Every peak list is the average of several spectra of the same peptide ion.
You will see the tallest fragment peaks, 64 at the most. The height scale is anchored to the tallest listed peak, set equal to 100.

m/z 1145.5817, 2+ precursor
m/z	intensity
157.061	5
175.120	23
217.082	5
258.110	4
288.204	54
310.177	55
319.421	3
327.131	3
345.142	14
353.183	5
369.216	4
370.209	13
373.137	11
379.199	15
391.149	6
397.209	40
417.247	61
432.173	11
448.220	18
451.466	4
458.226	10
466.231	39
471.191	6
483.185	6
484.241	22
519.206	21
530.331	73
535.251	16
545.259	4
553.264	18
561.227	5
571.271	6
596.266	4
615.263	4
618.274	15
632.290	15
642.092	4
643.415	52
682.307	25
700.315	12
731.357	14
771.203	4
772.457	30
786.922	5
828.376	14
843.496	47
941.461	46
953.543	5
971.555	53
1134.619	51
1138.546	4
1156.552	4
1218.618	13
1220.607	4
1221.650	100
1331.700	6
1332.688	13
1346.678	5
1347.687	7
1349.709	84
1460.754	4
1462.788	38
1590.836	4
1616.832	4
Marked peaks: 175.120 = y1 +R | 288.204 = y2 +L | 417.247 = y3 +E | 530.331 = y4 +I | 643.415 = y5 +I | 772.457 = y6 +E | 843.496 = y7 +A | 971.555 = y8 +Q | 1134.619 = y9 +Y | 1221.650 = y10 +S | 1349.709 = y11 +Q | 1462.788 = y12 +L | 310.177 = b3 +Q(pyro)VV | 397.209 = b4 +S | 484.241 = b5 +S | 571.271 = b6 +S | 700.315 = b7 +E | 828.376 = b8 +Q | 941.461 = b9 +L | 1156.552 = b11 +QS | 953.543 = y8-H2O | 1331.700 = y11-H2O | 1332.688 = y11-NH3 | 786.922 = y13-H2O²⁺ | 379.199 = b4-H2O | 466.231 = b5-H2O | 553.264 = b6-H2O | 682.307 = b7-H2O | 1138.546 = b11-H2O | 369.216 = a4 | 217.082 = internal SE | 258.110 = internal EQ | 327.131 = internal SEQ-H2O | 345.142 = internal SEQ | 370.209 = internal QLQ | 391.149 = internal SSSE | 432.173 = internal SSEQ | 458.226 = internal SEQL
Peptide: Q(pyro)VVSSSEQLQSYQAEIIELR, probability 0.99
PTMs: cyclisation to pyroglutamate on Q1; Chemical formula: C99H160N26O36; Order taken from the database: Q1-V3

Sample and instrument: Organism: Homo sapiens. The method of fragmentation was HCD.